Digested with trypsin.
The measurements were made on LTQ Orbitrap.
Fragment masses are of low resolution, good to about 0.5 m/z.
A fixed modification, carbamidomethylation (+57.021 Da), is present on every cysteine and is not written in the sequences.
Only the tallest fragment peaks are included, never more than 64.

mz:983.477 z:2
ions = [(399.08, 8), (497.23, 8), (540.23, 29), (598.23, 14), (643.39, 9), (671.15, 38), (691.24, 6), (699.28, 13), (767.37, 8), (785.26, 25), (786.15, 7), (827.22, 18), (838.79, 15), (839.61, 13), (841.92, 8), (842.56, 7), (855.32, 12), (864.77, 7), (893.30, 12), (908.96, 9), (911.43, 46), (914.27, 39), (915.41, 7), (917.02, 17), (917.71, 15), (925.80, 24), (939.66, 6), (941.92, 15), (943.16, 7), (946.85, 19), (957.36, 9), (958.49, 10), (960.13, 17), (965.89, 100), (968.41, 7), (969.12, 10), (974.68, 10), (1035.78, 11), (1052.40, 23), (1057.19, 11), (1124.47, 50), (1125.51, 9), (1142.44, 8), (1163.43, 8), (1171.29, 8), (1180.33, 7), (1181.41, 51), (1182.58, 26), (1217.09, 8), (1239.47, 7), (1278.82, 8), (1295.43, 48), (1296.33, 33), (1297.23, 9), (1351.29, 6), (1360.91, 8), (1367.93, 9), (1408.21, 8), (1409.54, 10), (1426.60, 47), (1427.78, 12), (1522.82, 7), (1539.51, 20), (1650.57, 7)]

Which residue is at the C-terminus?
Arginine (R)

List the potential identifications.
DSSHLMNGPISQTTSQTR(+6.02)
P(correct): 0.99

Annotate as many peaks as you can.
{"497.23": "y4", "598.23": "y5", "699.28": "y6", "827.22": "y7", "914.27": "y8", "1124.47": "y10", "1181.41": "y11", "1295.43": "y12", "1426.60": "y13", "838.79": "y15(2+)", "925.80": "y17(2+)", "540.23": "b5", "671.15": "b6", "785.26": "b7", "1052.40": "b10", "893.30": "b17(2+)", "1163.43": "y11-18", "1409.54": "y13-17", "1522.82": "y14-17", "917.02": "y17-18(2+)", "767.37": "b7-18", "1351.29": "b13-17", "399.08": "a4", "1239.47": "a12", "1539.51": "b15-17 or y14", "974.68": "p-18(2+)", "786.15": "b7 M+1", "915.41": "y8 M+1", "1125.51": "y10 M+1", "1182.58": "y11 M+1", "1296.33": "y12 M+1", "1427.78": "y13 M+1"}

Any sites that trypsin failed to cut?
No.

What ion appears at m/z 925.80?
m/z 925.80 is assigned as y17(2+), that is, the last 17 residues (SSHLMNGPISQTTSQTR), charge 2+.

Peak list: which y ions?
y4, y5, y6, y7, y8, y10, y11, y12, y13, y15 and y17.

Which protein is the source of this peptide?
La-related protein 4B (Larp4b, Q6A0A2), residues 23 to 40.